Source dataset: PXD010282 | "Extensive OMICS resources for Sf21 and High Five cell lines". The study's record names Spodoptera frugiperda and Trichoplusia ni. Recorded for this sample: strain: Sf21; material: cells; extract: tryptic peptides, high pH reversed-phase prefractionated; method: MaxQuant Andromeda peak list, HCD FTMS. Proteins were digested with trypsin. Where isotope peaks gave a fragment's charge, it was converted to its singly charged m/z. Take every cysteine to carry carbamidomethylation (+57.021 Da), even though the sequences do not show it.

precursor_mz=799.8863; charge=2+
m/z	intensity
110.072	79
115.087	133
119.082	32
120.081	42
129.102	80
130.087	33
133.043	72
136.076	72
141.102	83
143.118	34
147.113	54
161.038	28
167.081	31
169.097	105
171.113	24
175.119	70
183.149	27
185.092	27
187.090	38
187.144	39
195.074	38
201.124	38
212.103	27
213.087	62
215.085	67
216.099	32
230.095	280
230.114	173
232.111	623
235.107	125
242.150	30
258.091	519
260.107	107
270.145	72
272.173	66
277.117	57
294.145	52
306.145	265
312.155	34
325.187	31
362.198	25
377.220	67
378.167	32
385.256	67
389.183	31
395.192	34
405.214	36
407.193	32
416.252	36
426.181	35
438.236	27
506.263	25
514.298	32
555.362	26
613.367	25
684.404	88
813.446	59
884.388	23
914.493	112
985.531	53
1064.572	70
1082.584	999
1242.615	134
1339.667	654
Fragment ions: 175.119 y(1) +R, 272.173 y(2) +P, 385.256 y(3) +L, 514.298 y(4) +E, 613.367 y(5) +V, 684.404 y(6) +A, 813.446 y(7) +E, 914.493 y(8) +T, 985.531 y(9) +A, 1082.584 y(10) +P, 1242.615 y(11) +C, 1339.667 y(12) +P, 260.107 b(2) +CV, 1064.572 y(10)-18, 133.043 a(1), 232.111 a(2), 141.102 int PA-28, 143.118 int AV-28, 169.097 int PA, 171.113 int AV, 230.095 int PC-28, 258.091 int PC, 270.145 int PAT, 426.181 int PCPA
What it could be:
* CVPCPATEAVELPR (prob. 99%)
PTMs: only the fixed ones | Chemical formula: C67H111N19O22S2 | Mass error: -0.8 ppm | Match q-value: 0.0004 | Order taken from the database: C1-V2